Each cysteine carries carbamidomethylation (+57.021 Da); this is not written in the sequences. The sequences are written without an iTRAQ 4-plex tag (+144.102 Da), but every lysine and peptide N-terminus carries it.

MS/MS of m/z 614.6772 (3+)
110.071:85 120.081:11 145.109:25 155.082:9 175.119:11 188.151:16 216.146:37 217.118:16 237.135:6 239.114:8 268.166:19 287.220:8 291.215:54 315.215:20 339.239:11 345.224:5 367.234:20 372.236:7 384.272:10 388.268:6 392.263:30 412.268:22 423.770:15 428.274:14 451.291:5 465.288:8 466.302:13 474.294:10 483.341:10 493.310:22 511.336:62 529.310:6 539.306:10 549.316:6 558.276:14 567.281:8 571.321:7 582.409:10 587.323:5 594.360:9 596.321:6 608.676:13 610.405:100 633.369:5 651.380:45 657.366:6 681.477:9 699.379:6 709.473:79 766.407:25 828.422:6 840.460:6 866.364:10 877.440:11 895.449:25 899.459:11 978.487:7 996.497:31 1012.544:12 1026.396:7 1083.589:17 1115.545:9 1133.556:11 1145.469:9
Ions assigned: 610.405: b5, 110.071: imm. H, 709.473: b6, 511.336: b4, 291.215: y1, 651.380: y5, 996.497: y8, 392.263: y2, 766.407: y6, 895.449: y7, 145.109: whole tag, 493.310: y3, 412.268: b3, 423.770: b7^2, 558.276: y9-H2O^2, 608.676: precursor-H2O^3, 1133.556: y9, 877.440: y7-H2O, 483.341: a4, 384.272: a3, 474.294: b8^2, 582.409: a5, 1115.545: y9-H2O, 681.477: a6, 594.360: y4, 239.114: int. HT, 465.288: b8-H2O^2, 567.281: y9^2, 978.487: y8-H2O, 237.135: int. VH, 633.369: y5-H2O, 587.323: b10-H2O^2
Peptide: PGLVVVHTEDGTTTK (0.99)
Modified residues: only the fixed ones; Elemental formula: C75[13C]6H136N20[15N]2O26; Theoretical neutral mass: 1841.0138 Da; Error: -2.2 ppm; Explained intensity: 69%; Cleavages seen: 12 of 14; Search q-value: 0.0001; Protein match: ATP synthase F(1) complex subunit delta, mitochondrial (Atp5f1d, Q9D3D9); Position in protein: 82-96; Protein's organism: Mus musculus

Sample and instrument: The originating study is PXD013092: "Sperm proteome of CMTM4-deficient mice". The sample originates from Mus musculus. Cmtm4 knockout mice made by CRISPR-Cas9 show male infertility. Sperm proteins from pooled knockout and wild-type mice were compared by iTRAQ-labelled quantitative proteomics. Sample details: material: sperm; itraq mix: Cmtm4 knockout and wild type. Cleavage enzyme: trypsin. MS instrument: Q Exactive.